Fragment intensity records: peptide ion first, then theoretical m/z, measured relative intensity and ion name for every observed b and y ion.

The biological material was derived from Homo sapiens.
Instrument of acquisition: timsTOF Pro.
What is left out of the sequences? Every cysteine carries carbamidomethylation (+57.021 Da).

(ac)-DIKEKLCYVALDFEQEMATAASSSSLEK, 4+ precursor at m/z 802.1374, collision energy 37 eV
650.336 = 531 [y6]
656.361 = 404 [b5]
688.368 = 824 [b11++]
737.368 = 349 [y7]
808.405 = 396 [y8]
879.442 = 460 [y9]
980.490 = 412 [y10]
1051.527 = 571 [y11]
1078.008 = 999 [b17++]
1191.608 = 79 [b9]

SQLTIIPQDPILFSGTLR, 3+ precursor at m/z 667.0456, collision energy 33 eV
329.182 = 999 [b3]
430.230 = 745 [b4]
446.272 = 364 [y4]
533.304 = 787 [y5]
543.314 = 474 [b5]
656.398 = 948 [b6]
672.370 = 880 [y12++]
680.373 = 508 [y6]
793.457 = 271 [y7]
906.541 = 517 [y8]
1003.594 = 737 [y9]
1118.620 = 567 [y10]
1343.732 = 212 [y12]

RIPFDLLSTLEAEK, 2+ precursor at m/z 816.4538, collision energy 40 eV
270.192 = 622 [b2]
514.314 = 463 [b4]
589.319 = 558 [y5]
629.341 = 999 [b5]
690.367 = 355 [y6]
742.425 = 492 [b6]
777.399 = 442 [y7]
855.509 = 470 [b7]
1118.594 = 369 [y10]
1156.672 = 398 [b10]
1362.715 = 485 [y12]

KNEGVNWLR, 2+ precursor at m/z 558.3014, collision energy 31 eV
372.188 = 761 [b3]
474.282 = 664 [y3]
528.278 = 922 [b5]
588.325 = 454 [y4]
642.321 = 189 [b6]
687.394 = 559 [y5]
744.415 = 789 [y6]
828.400 = 98 [b7]
873.458 = 489 [y7]
987.501 = 999 [y8]

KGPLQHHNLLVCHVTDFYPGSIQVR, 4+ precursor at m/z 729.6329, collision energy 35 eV
396.261 = 525 [b4]
402.246 = 515 [y3]
513.286 = 448 [b9++]
569.828 = 433 [b10++]
602.362 = 613 [y5]
641.825 = 536 [y11++]
659.383 = 536 [y6]
661.378 = 309 [b6]
699.377 = 463 [b12++]
756.436 = 999 [y7]
759.889 = 587 [y13++]
767.907 = 618 [b13++]
867.965 = 500 [b15++]
919.500 = 381 [y8]
925.478 = 433 [b16++]
999.012 = 520 [b17++]
1025.564 = 268 [b9]
1066.568 = 340 [y9]
1080.544 = 546 [b18++]
1181.595 = 397 [y10]
1196.603 = 263 [y20++]
1201.097 = 293 [b21++]
1282.643 = 51 [y11]
1397.747 = 118 [b12]